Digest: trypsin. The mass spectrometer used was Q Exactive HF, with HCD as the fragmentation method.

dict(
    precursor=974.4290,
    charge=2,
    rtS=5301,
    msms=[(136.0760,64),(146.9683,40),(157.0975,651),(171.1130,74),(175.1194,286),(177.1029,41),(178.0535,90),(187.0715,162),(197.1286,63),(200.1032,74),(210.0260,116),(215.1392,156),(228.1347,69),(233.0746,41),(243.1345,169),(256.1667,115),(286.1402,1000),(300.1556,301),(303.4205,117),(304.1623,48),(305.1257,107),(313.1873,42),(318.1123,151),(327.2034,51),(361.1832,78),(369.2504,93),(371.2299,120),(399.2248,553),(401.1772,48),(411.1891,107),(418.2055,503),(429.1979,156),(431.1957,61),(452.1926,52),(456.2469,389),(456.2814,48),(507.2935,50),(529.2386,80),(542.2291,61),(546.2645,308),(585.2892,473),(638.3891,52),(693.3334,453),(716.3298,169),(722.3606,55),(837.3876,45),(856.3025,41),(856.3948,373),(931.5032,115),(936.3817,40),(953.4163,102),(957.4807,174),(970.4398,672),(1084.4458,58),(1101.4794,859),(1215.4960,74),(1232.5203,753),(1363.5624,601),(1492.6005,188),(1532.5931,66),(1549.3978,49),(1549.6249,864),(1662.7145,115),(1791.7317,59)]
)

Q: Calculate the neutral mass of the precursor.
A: With 1.00728 as the proton mass, (m/z − 1.00728) × 2 = 1946.843 Da.

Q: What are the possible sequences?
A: (carb)-IEIGEMMMNYFQGGER (probable)

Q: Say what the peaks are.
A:
286.14	b2
1549.62	y13
1101.48	y9
1232.52	y10
970.44	y8
157.10	b1
1363.56	y11
399.22	b3
418.21	y4
585.29	b5
693.33	y6
456.25	b4
856.39	y7
546.26	y5
300.16	internal EIG
175.12	y1
1492.60	y12
243.13	internal EI
716.33	b6
187.07	internal GE
215.14	internal EI-CO
429.20	internal EIGE
318.11	internal GEM
371.23	a3
1662.71	y14
953.42	y8-NH3
529.24	y5-NH3
361.18	y3
171.11	internal IG
1215.50	y10-NH3
1532.59	y13-NH3
136.08	immonium Y
431.20	internal IGEM
1084.45	y9-NH3
304.16	y2
401.18	y4-NH3